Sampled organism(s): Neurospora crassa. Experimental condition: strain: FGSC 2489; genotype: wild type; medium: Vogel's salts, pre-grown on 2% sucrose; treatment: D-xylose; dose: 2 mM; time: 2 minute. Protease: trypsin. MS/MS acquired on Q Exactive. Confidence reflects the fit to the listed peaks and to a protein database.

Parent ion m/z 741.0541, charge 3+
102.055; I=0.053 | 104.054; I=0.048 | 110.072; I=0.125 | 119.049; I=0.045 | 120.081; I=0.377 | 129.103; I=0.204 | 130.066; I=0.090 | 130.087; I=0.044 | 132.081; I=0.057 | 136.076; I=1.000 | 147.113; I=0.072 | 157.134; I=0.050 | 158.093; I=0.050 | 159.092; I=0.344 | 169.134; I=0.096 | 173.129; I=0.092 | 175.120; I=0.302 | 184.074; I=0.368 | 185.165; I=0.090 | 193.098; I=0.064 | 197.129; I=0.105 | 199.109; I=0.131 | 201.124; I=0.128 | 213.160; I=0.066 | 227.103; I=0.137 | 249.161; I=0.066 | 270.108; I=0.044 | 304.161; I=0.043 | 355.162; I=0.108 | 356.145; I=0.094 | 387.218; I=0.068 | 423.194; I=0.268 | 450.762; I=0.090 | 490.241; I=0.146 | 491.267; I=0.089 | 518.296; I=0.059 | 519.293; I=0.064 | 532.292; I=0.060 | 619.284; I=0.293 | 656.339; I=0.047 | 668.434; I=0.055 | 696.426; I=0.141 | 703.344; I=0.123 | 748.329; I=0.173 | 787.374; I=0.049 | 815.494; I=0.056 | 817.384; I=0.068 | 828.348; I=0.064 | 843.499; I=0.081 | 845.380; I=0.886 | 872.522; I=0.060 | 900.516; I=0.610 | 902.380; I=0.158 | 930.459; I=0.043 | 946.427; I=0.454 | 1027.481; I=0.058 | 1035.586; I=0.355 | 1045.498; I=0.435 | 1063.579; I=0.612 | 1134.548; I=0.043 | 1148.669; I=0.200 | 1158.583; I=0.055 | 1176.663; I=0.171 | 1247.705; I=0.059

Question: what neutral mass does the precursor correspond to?
Mass (neutral) 2220.140 Da, computed as (m/z − 1.00728) × 3.

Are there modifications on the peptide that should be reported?
No reportable modification.

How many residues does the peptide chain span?
The peptide has 18 residues.

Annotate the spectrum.
175.120	y1 +R
304.161	y2 +E
490.241	y3 +W
619.284	y4 +E
748.329	y5 +E
845.380	y6 +P
423.194	y6²⁺
946.427	y7 +T
1045.498	y8 +V
1158.583	y9 +I
387.218	b3 +VMR
696.426	b6 +PVL
843.499	b7 +F
900.516	b8 +G
450.762	b8²⁺
1063.579	b9 +Y
532.292	b9²⁺
1176.663	b10 +I
158.093	y1-NH3
828.348	y6-NH3
1027.481	y8-H2O
668.434	a6
815.494	a7
872.522	a8
1035.586	a9
1148.669	a10
169.134	internal PV-CO
173.129	internal VT-CO
185.165	internal VL-CO
197.129	internal PV
199.109	internal TP
201.124	internal VT
213.160	internal VL
227.103	internal PE
356.145	internal PEE
102.055	Imm-E
104.054	Imm-M
120.081	Imm-F
136.076	Imm-Y
159.092	Imm-W

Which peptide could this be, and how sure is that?
VMRPVLFGYIVTPEEWER
ID confidence: 99%